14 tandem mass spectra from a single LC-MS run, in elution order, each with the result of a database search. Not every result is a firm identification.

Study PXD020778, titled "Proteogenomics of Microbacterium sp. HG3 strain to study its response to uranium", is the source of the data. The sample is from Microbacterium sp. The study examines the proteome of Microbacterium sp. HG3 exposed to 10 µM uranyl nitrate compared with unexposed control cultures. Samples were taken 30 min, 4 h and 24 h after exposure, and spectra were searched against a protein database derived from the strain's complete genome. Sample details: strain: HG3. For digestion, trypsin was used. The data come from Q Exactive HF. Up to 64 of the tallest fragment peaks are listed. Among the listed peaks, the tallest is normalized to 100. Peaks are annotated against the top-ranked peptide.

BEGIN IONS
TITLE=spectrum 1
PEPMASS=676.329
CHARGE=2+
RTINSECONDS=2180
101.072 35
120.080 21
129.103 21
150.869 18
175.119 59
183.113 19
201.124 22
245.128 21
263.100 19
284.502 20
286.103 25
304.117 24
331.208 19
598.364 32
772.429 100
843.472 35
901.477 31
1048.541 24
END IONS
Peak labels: 120.080 is immonium F, 175.119 is y1, 263.100 is DF internal, 286.103 is b3-H2O, 304.117 is b3, 331.208 is y3, 598.364 is y6, 772.429 is y8, 901.477 is y9, 1048.541 is y10
Likeliest peptide: STDFESSPAVGVR, probability 99%
Explained intensity: 65%; Stretches of unproven order: S1-D3, P8-V10, G11-V12

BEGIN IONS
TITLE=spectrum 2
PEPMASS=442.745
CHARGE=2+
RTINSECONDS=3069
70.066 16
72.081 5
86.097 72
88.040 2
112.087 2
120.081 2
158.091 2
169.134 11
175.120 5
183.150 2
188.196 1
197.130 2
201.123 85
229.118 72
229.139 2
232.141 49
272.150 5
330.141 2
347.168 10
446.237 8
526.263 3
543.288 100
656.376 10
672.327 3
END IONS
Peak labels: 70.066 is immonium P, 72.081 is immonium V, 86.097 is immonium L/I, 88.040 is a1, 112.087 is immonium R-NH3, 158.091 is y1-NH3, 169.134 is PV-CO internal, 175.120 is y1, 197.130 is PV internal, 201.123 is a2, 229.118 is b2, 232.141 is y2, 272.150 is y5++, 330.141 is y3-NH3, 347.168 is y3, 446.237 is y4, 526.263 is y5-NH3, 543.288 is y5, 656.376 is y6
Likeliest peptide: DLLPVDGR, probability 99%
Explained intensity: 98%; Stretches of unproven order: D1-L2

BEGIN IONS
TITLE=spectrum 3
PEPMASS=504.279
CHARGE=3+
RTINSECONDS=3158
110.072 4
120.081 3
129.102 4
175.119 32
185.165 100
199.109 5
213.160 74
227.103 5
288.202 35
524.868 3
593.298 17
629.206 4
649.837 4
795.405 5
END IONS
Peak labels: 175.119 is y1, 185.165 is a2, 199.109 is PE-CO internal, 213.160 is b2, 227.103 is PE internal, 288.202 is y2, 593.298 is y10++, 629.206 is PEGDDD internal, 649.837 is y11++
Likeliest peptide: IVLPEGDDDRILR, probability 90%
Explained intensity: 93%; Stretches of unproven order: I1-V2, P4-I11

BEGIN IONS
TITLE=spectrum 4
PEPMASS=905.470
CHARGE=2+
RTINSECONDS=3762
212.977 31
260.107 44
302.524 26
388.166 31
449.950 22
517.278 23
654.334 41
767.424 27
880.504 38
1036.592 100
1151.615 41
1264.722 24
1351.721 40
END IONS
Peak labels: 260.107 is b2, 388.166 is b3, 517.278 is y4, 654.334 is y5, 767.424 is y6, 880.504 is y7, 1036.592 is y9, 1151.615 is y10, 1264.722 is y11, 1351.721 is y12
Likeliest peptide: MQQASLDGVLIHDINR, probability 99%
Explained intensity: 84%; Stretches of unproven order: M1-Q2, G8-V9, D13-R16

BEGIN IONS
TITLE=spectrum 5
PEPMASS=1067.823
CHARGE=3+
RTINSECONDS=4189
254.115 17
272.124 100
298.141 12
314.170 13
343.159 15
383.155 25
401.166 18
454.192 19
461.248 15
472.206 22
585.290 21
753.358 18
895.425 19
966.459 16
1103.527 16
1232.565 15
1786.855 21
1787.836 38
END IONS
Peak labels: 254.115 is b3-H2O, 272.124 is b3, 298.141 is EAP internal, 314.170 is EAL internal, 343.159 is AAEA internal, 383.155 is b4-H2O, 401.166 is b4, 454.192 is b5-H2O, 461.248 is y4, 472.206 is b5, 585.290 is b6, 753.358 is y6, 895.425 is y8, 966.459 is y9, 1103.527 is y10, 1232.565 is y11, 1786.855 is y17
Likeliest peptide: EAAEALESIDDAEAPEGTAVEHAAAYESAQR, probability 90%
Explained intensity: 91%; Stretches of unproven order: E1-A3, E7-A14, P15-V20, Y26-E27, S28-R31

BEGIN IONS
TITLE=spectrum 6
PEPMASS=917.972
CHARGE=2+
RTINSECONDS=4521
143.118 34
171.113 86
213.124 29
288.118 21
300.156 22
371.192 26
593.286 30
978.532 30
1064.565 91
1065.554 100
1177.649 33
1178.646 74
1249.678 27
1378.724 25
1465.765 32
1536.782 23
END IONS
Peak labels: 143.118 is a2, 171.113 is b2, 288.118 is EAS internal, 300.156 is b3, 371.192 is b4, 593.286 is y5, 1064.565 is y10, 1177.649 is y11
Likeliest peptide: AVEASEALSTALVESTTR, probability 90%
Explained intensity: 50%; Stretches of unproven order: A1-V2, S5-A7, S9-V13, E14-R18

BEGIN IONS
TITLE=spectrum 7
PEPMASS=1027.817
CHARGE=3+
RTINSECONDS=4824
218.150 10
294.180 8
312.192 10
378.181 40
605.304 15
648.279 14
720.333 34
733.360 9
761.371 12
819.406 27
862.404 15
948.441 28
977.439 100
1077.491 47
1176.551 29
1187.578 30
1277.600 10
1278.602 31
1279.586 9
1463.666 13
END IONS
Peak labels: 218.150 is y2, 294.180 is PIT-H2O internal, 312.192 is PIT internal, 378.181 is y3, 605.304 is y5, 648.279 is b6, 720.333 is y6, 761.371 is b7, 819.406 is y7, 862.404 is b8, 948.441 is y8, 977.439 is b9, 1077.491 is y9, 1176.551 is y10, 1187.578 is b11, 1277.600 is y11, 1463.666 is y13
Likeliest peptide: RSESGMITDPITTTQDATVEEVDNLC(+57.02)AK, probability 99%
Explained intensity: 90%; From protein: IMP dehydrogenase (guaB, A0ACD4B9H0); Stretches of unproven order: R1-M6, P10-I11, T12-Q15, D16-A17, N24-L25, A27-K28

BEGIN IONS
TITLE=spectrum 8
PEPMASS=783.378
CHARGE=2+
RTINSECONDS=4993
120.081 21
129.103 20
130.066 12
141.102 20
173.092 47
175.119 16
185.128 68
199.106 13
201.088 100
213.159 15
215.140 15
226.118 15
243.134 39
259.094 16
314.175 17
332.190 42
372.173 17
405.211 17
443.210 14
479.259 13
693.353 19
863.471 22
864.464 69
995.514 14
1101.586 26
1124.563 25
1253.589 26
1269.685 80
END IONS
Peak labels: 120.081 is immonium F, 129.103 is y1-H2O, 173.092 is a2, 201.088 is b2, 314.175 is b3, 332.190 is y3, 372.173 is EIE internal, 443.210 is b4, 479.259 is y4, 693.353 is y6, 863.471 is y8
Likeliest peptide: AEIEEMGIDVFNAK, probability 99%
Explained intensity: 41%; From protein: Isoleucine--tRNA ligase (ileS, A0A4Y4B5N8); Stretches of unproven order: A1-E2, E5-M6, G7-I8, D9-V10, N12-K14

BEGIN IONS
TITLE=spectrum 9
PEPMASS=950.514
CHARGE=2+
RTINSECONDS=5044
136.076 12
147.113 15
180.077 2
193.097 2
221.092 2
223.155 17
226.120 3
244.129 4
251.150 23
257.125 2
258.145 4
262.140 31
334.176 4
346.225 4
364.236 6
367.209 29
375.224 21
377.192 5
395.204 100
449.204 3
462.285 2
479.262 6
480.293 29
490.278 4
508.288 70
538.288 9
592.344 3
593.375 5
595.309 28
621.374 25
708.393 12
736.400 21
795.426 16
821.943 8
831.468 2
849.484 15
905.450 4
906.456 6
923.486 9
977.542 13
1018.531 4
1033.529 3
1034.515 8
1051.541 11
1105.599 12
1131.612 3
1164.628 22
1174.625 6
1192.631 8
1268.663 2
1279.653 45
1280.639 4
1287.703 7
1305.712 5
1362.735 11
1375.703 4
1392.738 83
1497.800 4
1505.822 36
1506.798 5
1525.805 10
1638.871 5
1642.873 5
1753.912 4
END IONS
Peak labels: 136.076 is immonium Y, 147.113 is y1, 193.097 is GY-CO internal, 221.092 is GY internal, 223.155 is IH-CO internal, 244.129 is y2-H2O, 251.150 is IH internal, 257.125 is QQ internal, 258.145 is b3, 262.140 is y2, 334.176 is LGY internal, 364.236 is IHI internal, 367.209 is a4, 375.224 is y3, 377.192 is b4-H2O, 395.204 is b4, 449.204 is GYID internal, 479.262 is HIID internal, 480.293 is a5, 490.278 is b5-H2O, 508.288 is b5, 538.288 is y4, 593.375 is a6, 595.309 is y5, 621.374 is b6, 708.393 is y6, 736.400 is b7, 795.426 is y7, 821.943 is y14++, 831.468 is b8-H2O, 849.484 is b8, 906.456 is y8-NH3, 923.486 is y8, 977.542 is b9, 1033.529 is y9-H2O, 1034.515 is y9-NH3, 1051.541 is y9, 1105.599 is b10, 1164.628 is y10, 1174.625 is b11-H2O, 1192.631 is b11, 1279.653 is y11, 1287.703 is b12-H2O, 1305.712 is b12, 1362.735 is b13, 1375.703 is y12-NH3, 1392.738 is y12, 1497.800 is a14, 1505.822 is y13, 1525.805 is b14, 1638.871 is b15, 1642.873 is y14, 1753.912 is b16
Likeliest peptide: SGIHIIDLQQSLGYIDK, probability 99%
Explained intensity: 96%; Stretches of unproven order: S1-I3

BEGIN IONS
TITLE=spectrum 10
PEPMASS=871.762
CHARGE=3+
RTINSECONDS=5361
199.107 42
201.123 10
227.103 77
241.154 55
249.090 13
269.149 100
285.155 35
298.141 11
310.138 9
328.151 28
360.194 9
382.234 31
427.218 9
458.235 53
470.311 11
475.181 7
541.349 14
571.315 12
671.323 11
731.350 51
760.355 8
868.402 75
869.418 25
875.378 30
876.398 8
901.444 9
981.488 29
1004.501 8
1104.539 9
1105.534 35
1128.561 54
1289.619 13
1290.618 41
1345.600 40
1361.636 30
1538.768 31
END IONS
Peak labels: 201.123 is b2, 298.141 is PEA internal, 310.138 is TPE-H2O internal, 328.151 is TPE internal, 427.218 is b4, 458.235 is y4, 571.315 is y5, 731.350 is y6, 868.402 is y7, 981.488 is y8, 1128.561 is y9, 1538.768 is y13
Likeliest peptide: VTPETM(+15.99)TLADPEAIFIHC(+57.02)LPADR, probability 90%
Explained intensity: 36%; Stretches of unproven order: V1-T2, P3-E4, T5-D10, P11-I14, P20-R23

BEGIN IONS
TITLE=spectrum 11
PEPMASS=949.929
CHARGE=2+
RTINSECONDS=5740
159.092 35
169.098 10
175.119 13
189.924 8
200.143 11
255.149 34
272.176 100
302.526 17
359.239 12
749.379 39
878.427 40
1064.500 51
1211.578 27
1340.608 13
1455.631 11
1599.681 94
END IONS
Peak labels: 159.092 is immonium W, 175.119 is y1, 272.176 is a2, 359.239 is y3, 749.379 is y7, 878.427 is y8, 1064.500 is y9, 1211.578 is y10, 1340.608 is y11, 1455.631 is y12, 1599.681 is y14
Likeliest peptide: WIGSDEFWESSTDALR, probability 99%
Explained intensity: 84%; Stretches of unproven order: W1-I2, G3-S4, S10-D13, A14-L15

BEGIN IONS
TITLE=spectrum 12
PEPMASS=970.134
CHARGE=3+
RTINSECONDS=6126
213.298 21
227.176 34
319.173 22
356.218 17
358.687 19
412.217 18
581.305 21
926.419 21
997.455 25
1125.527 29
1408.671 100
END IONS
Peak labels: 227.176 is b2, 319.173 is y3, 356.218 is b3, 412.217 is PSVQ internal, 581.305 is y5, 926.419 is y8, 997.455 is y9, 1125.527 is y10, 1408.671 is y13
Likeliest peptide: LIEYDDTTSIFTTPSVQATEDYVSGR, probability 90%
Explained intensity: 88%; From protein: Phosphate import ATP-binding protein PstB (pstB, A0A4Y4B1N5); Stretches of unproven order: Y4-T13, P14-V16, T19-D21, Y22-V23, S24-R26

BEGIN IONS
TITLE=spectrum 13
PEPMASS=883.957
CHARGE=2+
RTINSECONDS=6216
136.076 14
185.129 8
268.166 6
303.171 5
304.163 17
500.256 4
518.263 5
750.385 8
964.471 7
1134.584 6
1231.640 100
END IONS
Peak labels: 136.076 is immonium Y, 185.129 is b2, 268.166 is b3-H2O, 304.163 is y2, 518.263 is b5-H2O, 750.385 is y6, 964.471 is y8, 1134.584 is y10, 1231.640 is y11
Likeliest peptide: IATSYPGLVDAFLDER, probability 90%
Explained intensity: 95%; From protein: ATP phosphoribosyltransferase (hisG, A0AAJ5VED9); Stretches of unproven order: I1-A2, T3-Y5, G7-L8, V9-D10, A11-D14, E15-R16

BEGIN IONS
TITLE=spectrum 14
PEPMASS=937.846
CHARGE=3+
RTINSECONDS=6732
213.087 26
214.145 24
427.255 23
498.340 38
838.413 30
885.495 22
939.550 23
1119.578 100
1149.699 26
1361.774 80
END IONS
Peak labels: 213.087 is PD internal, 427.255 is b4, 498.340 is y4, 1149.699 is y10, 1361.774 is y12
Likeliest peptide: VVEVIANGPDVEEVPDPLEAQIPLIR, probability 60%